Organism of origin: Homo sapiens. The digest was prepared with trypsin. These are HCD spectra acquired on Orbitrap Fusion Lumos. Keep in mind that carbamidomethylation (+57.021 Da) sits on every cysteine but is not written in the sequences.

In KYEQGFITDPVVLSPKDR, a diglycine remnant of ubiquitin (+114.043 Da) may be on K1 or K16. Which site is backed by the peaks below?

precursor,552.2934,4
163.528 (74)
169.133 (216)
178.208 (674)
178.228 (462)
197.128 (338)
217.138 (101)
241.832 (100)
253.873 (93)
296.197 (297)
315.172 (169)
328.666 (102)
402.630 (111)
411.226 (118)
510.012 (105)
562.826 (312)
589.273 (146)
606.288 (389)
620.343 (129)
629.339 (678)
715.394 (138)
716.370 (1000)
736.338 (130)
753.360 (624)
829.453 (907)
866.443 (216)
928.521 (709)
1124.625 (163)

site: K16 | peptide: KYEQGFITDPVVLSPK[GG]DR. Localization to K16 is in line with y5 at 716.370, y6 at 829.453 and y7 at 928.521; localization to K1 is not.

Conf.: 0.99
Peak identities: int(PV-CO) = 169.13 | int(PV) = 197.13 | int(PVV) = 296.20 | y4^2 = 315.17 | int(DPVV) = 411.23 | y9^2 = 562.83 | b5-NH3 = 589.27 | b5 = 606.29 | y10^2 = 620.34 | y4 = 629.34 | y5 = 716.37 | b6-NH3 = 736.34 | b6 = 753.36 | y6 = 829.45 | b7 = 866.44 | y7 = 928.52